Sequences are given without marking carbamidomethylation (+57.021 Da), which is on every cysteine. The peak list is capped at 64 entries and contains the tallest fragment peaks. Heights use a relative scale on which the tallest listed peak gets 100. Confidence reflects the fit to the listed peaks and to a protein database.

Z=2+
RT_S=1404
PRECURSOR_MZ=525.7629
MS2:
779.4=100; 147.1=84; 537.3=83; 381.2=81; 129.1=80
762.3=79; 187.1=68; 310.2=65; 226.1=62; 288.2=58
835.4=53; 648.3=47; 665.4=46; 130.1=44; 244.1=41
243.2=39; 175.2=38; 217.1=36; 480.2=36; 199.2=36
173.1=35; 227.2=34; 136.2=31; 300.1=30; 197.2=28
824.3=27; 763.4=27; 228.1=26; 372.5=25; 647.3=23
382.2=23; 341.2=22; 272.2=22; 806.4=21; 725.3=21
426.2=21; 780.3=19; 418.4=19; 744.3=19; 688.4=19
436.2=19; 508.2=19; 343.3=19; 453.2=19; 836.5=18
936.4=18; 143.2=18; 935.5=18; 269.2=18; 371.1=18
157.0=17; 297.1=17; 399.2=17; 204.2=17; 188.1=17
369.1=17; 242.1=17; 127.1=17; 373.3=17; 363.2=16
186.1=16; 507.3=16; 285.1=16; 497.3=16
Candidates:
- ELEYLNNR	65%
- LTGTSNNSAGK via the M+1 peak	15%
Marked peaks for the leading candidate:
  136.2 imm(Y)
  175.2 y1
  243.2 b2
  272.2 y2-NH3
  648.3 b5
  744.3 b6-H2O
  762.3 b6
  763.4 b6 M+1

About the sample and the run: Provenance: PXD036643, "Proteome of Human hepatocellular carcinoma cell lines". Taxonomy: Homo sapiens. Experimental condition: run type: fraction series; strain: HCCLM3; material: cultured cells; health: hepatocellular carcinoma; medium: DMEM with 10% fetal bovine serum; extract: whole-cell lysate tryptic peptides, high-pH reversed-phase fractionated; fraction: 1. Proteins were subjected to digestion with trypsin. Acquired on Q Exactive HF with HCD. The fragment scans are low resolution (about ±0.5 m/z).